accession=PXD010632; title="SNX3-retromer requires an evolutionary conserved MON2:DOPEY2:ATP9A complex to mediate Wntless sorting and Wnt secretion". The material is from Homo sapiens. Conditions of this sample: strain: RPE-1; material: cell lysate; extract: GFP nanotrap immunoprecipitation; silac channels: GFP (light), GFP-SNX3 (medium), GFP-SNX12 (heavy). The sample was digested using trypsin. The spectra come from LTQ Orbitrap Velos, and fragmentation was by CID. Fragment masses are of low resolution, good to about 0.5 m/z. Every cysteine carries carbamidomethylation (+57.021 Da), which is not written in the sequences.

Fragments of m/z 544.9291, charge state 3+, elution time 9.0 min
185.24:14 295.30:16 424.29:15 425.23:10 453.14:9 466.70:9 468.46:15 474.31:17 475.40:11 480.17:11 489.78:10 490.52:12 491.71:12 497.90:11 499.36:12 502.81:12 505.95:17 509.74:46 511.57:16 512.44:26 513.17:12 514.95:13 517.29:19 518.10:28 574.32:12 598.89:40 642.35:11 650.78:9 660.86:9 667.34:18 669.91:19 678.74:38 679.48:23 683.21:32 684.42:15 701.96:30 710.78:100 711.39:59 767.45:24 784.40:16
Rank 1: VISHHM[+15.9949]QTCVENR[+6.0201] (0.99)
Elemental formula: C59[13C]6H107N23O22S2
Cleavages seen: 8 of 12
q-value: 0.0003
Organism: Homo sapiens
Residues whose order the peaks leave open: V1-I2, M6-Q7, C9-V10, N12-R13
Peak labels:
  710.78 y11²⁺
  598.89 y9²⁺
  683.21 y5
  669.91 b11²⁺
  667.34 y10²⁺
  295.30 y2
  784.40 y6
  424.29 y3
  185.24 a2
  574.32 b5